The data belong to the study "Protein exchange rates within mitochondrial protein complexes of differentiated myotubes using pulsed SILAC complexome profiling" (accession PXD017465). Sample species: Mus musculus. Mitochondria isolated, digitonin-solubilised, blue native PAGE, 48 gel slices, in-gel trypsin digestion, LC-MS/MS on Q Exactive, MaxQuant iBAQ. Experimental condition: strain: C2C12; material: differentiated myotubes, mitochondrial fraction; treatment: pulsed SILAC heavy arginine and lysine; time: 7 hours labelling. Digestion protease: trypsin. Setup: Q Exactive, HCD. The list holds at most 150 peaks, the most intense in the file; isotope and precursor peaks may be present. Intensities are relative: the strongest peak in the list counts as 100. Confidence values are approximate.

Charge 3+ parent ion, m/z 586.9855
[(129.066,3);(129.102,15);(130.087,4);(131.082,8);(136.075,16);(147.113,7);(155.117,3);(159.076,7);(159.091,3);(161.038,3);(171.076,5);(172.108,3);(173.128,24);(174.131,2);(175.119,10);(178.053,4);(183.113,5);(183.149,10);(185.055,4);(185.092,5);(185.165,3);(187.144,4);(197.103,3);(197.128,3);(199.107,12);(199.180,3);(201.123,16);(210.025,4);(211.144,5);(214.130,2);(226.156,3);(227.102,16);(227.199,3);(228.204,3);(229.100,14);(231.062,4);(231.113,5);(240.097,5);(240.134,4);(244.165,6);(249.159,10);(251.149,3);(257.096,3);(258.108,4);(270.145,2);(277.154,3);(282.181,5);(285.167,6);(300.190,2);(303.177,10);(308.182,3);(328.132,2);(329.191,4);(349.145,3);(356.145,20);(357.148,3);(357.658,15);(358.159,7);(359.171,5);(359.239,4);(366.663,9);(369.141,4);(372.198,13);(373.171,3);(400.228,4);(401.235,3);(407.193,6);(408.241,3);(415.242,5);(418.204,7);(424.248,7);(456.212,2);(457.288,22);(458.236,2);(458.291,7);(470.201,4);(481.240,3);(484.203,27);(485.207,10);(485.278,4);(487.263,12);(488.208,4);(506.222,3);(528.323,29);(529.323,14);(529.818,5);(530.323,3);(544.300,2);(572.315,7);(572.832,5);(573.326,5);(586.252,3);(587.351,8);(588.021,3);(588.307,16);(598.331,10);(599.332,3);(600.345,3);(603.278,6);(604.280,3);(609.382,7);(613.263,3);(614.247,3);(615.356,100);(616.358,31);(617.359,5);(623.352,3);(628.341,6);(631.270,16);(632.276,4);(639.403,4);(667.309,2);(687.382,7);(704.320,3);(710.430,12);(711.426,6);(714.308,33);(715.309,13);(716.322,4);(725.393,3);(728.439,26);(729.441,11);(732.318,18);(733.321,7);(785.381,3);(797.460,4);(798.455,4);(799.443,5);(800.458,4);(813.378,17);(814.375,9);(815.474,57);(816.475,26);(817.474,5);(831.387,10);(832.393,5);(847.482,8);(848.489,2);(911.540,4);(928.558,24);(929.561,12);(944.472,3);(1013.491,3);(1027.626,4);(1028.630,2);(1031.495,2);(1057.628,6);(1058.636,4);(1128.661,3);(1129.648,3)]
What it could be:
* PEEQFTVLSLSAGRPK	near certain
Formula: C78H127N21O25
Monoisotopic mass: 1757.9312 Da
Error: +2.0 ppm
Intensity explained: 66%
Protein's organism: Mus musculus
Order not fixed by the main ion series: P1-E2, G13-R14
Peak assignments: y6 = 615.36, y8 = 815.47, b6-H2O = 714.31, y6+i = 616.36, y5 = 528.32, b4 = 484.20, y8+i = 816.48, y7 = 728.44, y9 = 928.56, internal TV-CO = 173.13, y4 = 457.29, b3 = 356.15, b6 = 732.32, b7-H2O = 813.38, b5 = 631.27, b2 = 227.10, internal TV = 201.12, y1-H2O = 129.10, y5+i = 529.32, internal SAGR = 372.20, b6-H2O+i = 715.31, a2 = 199.11, y9+i = 929.56, y7-H2O = 710.43, y7+i = 729.44, b4+i = 485.21, b7 = 831.39, y6-NH3 = 598.33, b7-H2O+i = 814.38, internal SA-CO = 131.08, internal SA = 159.08, b6+i = 733.32, y4+i = 458.29, y1 = 147.11, y2 = 244.17, a5 = 603.28, internal AGR = 285.17, internal TV-H2O = 183.11, y8+2i = 817.47, b7+i = 832.39, internal EQ-H2O = 240.10, internal VLS-H2O = 282.18, y6+2i = 617.36, internal EQ = 258.11, y10 = 1027.63, b5+i = 632.28, y8-H2O = 797.46, y1-NH3 = 130.09, y5+2i = 530.32, y2-H2O = 226.16, b5-NH3 = 614.25, y11 = 1128.66, y6^2 = 308.18, y6-NH3+i = 599.33, b9-H2O = 1013.49, internal EQFT = 506.22, a5+i = 604.28, b3+i = 357.15, b8 = 944.47, a6 = 704.32, b5-H2O = 613.26, internal AG = 129.07, y8^2 = 408.24, internal TV-CO+i = 174.13, internal VLS = 300.19, internal GR = 214.13, y10+i = 1028.63, b9 = 1031.50